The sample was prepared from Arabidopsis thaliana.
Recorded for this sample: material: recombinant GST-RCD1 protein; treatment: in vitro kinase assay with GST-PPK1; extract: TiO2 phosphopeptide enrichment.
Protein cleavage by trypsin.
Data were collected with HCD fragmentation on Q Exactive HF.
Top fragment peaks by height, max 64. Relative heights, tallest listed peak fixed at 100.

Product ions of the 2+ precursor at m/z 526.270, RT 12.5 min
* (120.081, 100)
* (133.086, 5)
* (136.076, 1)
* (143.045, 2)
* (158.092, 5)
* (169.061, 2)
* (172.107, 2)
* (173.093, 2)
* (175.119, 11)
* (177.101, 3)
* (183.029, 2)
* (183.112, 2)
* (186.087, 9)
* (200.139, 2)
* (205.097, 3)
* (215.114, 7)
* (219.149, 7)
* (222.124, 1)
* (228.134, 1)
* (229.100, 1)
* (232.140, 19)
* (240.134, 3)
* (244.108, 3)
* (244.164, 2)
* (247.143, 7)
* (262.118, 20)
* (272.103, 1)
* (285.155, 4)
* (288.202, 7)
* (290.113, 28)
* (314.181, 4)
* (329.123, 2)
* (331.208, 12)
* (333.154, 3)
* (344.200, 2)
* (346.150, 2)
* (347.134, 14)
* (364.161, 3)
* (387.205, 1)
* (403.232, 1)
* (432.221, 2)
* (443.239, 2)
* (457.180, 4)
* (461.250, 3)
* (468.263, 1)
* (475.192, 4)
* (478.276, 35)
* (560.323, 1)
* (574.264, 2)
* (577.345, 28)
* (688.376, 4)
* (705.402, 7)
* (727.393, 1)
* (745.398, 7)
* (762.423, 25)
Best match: [+27.9949]-GGFGQVFVGR - strong
PTMs: formylation on the N-terminus
Calculated monoisotopic mass: 1050.5247 Da
Matched intensity: 90%
Residues the ladder does not order: G1-G2
Peaks accounted for:
120.081,imm F
143.045,b_2
158.092,y_1-NH3
175.119,y_1
177.101,int. GF-CO
186.087,int. GQ
200.139,int. QV-CO
205.097,int. GF
215.114,y_2-NH3
219.149,int. VF-CO
228.134,int. QV
232.140,y_2
247.143,int. VF
262.118,a_3
272.103,b_3-H2O
285.155,int. GQV
290.113,b_3
314.181,y_3-NH3
329.123,b_4-H2O
331.208,y_3
333.154,int. FGQ
347.134,b_4
403.232,int. VFVG
432.221,int. FGQV
457.180,b_5-H2O
461.250,y_4-NH3
475.192,b_5
478.276,y_4
560.323,y_5-NH3
574.264,b_6
577.345,y_5
688.376,y_6-NH3
705.402,y_6
745.398,y_7-NH3
762.423,y_7